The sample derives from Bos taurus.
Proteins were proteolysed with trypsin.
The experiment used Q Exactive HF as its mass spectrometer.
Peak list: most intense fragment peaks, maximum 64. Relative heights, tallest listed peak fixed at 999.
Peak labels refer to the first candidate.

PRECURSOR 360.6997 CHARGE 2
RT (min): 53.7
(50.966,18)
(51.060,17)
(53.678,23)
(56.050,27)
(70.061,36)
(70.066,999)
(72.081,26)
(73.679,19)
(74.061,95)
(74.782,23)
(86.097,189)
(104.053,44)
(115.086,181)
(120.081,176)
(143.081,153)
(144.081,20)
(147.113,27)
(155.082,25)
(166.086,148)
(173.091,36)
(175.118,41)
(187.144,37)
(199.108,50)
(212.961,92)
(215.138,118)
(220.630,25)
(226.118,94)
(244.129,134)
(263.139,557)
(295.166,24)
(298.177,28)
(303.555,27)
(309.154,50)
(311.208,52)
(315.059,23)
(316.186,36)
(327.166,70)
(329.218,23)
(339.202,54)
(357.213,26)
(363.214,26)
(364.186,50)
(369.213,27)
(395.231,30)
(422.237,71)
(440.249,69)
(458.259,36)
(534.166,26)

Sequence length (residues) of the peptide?
7 amino acid residues.

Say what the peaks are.
166.086: y(1)+; 263.139: y(2)+; 364.186: y(3)+; 143.081: b(2)+; 244.129: b(3)+; 357.213: b(4)+; 458.259: b(5)+; 226.118: b(3)-H2O+; 339.202: b(4)-H2O+; 440.249: b(5)-H2O+; 115.086: a(2)+; 329.218: a(4)+; 155.082: int(AT-H2O); 173.091: int(AT); 187.144: int(TI-CO); 199.108: int(TP); 215.138: int(TI); 298.177: int(TIT-H2O); 316.186: int(TIT); 70.066: immonium P; 74.061: immonium T; 86.097: immonium L/I; 120.081: immonium F

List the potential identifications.
AATITPF
Reliability: good, 95%